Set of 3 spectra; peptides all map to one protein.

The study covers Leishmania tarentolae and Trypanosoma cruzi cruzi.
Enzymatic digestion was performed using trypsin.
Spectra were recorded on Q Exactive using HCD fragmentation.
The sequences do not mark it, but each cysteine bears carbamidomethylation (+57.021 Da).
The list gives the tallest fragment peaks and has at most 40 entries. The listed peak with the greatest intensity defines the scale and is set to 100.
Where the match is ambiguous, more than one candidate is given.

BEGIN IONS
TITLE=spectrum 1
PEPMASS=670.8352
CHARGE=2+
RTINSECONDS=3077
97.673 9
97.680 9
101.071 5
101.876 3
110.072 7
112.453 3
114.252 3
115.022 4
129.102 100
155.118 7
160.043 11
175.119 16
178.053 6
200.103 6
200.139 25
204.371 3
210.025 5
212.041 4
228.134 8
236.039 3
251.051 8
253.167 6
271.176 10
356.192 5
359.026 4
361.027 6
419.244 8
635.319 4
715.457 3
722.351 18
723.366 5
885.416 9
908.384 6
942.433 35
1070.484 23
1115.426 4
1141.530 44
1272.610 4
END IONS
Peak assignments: y1 175.119; y3 419.244; y5 635.319; y6 722.351; y7 885.416; y8 942.433; y9 1070.484; y10 1141.530; b2 200.139; b3 271.176; b3-H2O 253.167; internal-AQ 200.103; Q immonium 101.071
Possible peptides:
  AKAQGYSSEMLR | 99%

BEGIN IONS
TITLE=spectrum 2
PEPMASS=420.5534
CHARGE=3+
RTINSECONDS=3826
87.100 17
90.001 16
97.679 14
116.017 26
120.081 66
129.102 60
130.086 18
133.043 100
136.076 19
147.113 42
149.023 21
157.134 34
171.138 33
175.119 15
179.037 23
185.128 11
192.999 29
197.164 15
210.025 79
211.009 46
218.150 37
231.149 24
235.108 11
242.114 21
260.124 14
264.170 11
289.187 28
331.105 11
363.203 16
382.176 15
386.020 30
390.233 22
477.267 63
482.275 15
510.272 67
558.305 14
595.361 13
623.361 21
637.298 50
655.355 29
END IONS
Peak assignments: y1 147.113; y2 218.150; y3 289.187; y4 390.233; y5 477.267; y6 637.298; b3 363.203; b4 510.272; b5 623.361; y1-H2O 129.102; y1-NH3 130.086; a2 264.170; a4 482.275; a5 595.361; internal-STA-H2O 242.114; internal-STA 260.124; internal-YAF 382.176; F immonium 120.081; C(cam) immonium 133.043; Y immonium 136.076
Possible peptides:
  KYAFLCSTAAK | 99%

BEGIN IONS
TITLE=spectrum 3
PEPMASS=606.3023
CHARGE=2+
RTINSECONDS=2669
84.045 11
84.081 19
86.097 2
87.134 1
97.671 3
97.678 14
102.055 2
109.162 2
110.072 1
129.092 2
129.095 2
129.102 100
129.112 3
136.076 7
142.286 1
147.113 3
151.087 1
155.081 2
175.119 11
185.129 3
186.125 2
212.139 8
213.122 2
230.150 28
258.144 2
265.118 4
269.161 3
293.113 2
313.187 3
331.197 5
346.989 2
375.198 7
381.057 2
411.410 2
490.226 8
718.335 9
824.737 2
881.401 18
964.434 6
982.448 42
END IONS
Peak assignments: y1 175.119; y3 375.198; y4 490.226; y6 718.335; y7 881.401; y8 982.448; b2 230.150; b3 331.197; y8-H2O 964.434; b2-H2O 212.139; b2-NH3 213.122; b3-H2O 313.187; internal-TY 265.118; E-H2O immonium 84.045; K-NH3 immonium 84.081; L/I immonium 86.097; E immonium 102.055; R immonium 129.112; Y immonium 136.076
Possible peptides:
  TKTYLDDAER | 90%

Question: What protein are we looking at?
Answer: Uncharacterized protein (LtaPh_2808600, A0A640KKI8, Leishmania tarentolae).

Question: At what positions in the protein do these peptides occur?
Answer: TKTYLDDAER (106-115), KYAFLCSTAAK (159-169), AKAQGYSSEMLR (467-478).

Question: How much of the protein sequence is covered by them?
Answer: 33 of its 496 residues (7%).